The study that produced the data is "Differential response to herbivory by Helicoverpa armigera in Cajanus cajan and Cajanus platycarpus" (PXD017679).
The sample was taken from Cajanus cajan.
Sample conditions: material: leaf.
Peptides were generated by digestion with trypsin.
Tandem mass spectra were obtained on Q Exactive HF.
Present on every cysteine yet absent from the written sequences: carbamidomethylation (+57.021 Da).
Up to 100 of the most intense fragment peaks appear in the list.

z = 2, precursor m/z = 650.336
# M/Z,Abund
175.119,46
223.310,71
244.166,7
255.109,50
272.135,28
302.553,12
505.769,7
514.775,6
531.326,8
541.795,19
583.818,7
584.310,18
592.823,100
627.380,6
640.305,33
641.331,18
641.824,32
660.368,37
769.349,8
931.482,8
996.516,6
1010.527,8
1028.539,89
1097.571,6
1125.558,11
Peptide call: DRPGVDEVKER 99%
Modifications: none
Calculated monoisotopic mass: 1298.6579 Da
Cleavages seen: 7 of 10
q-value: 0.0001
From protein: Enoyl-[acyl-carrier-protein] reductase, mitochondrial (KK1_014023, A0A151SV07)
Species: Cajanus cajan
Order not fixed by the main ion series: G4-D6, V8-K9
Assigned peaks: {"y(1)": 175.119, "b(2)-NH3": 255.109, "b(2)": 272.135, "y(9)-H2O^2+": 505.769, "y(9)^2+": 514.775, "y(4)": 531.326, "y(10)-H2O^2+": 583.818, "y(10)-NH3^2+": 584.310, "y(10)^2+": 592.823, "b(6)": 640.305, "precursor-H2O^2+": 641.331, "precursor-NH3^2+": 641.824, "y(5)": 660.368, "b(7)": 769.349, "y(8)": 931.482, "b(9)": 996.516, "y(9)-H2O": 1010.527, "y(9)": 1028.539, "b(10)": 1125.558}